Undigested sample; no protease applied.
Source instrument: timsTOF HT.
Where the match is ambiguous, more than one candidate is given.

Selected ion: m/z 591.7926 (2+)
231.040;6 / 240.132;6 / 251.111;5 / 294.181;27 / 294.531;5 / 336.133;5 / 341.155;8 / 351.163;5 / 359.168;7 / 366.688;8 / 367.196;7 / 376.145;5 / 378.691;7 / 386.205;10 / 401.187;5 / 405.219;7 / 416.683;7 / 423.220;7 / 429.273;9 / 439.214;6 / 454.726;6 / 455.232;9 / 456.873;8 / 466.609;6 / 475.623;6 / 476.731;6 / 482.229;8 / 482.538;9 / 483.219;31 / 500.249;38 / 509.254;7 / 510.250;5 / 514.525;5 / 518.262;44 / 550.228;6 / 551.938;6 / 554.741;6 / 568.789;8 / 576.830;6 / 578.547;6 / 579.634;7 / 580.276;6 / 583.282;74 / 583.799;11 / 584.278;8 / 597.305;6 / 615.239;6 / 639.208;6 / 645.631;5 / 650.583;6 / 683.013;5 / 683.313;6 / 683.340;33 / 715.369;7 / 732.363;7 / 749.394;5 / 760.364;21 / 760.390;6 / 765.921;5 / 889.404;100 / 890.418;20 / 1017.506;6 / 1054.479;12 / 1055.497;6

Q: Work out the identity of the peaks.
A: {"240.132": "b2-H2O", "294.181": "y2", "386.205": "b3", "405.219": "y3-H2O", "423.220": "y3", "482.229": "b4-H2O", "483.219": "b4-NH3", "500.249": "b4", "509.254": "b8++", "518.262": "internal-PYEK", "580.276": "b5-NH3", "583.282": "p-NH3++", "597.305": "b5", "683.340": "y5", "732.363": "a6", "760.364": "b6", "889.404": "b7", "1017.506": "b8", "1054.479": "y8"}

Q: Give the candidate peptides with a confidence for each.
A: {"KEQNPYEKF": "near certain"}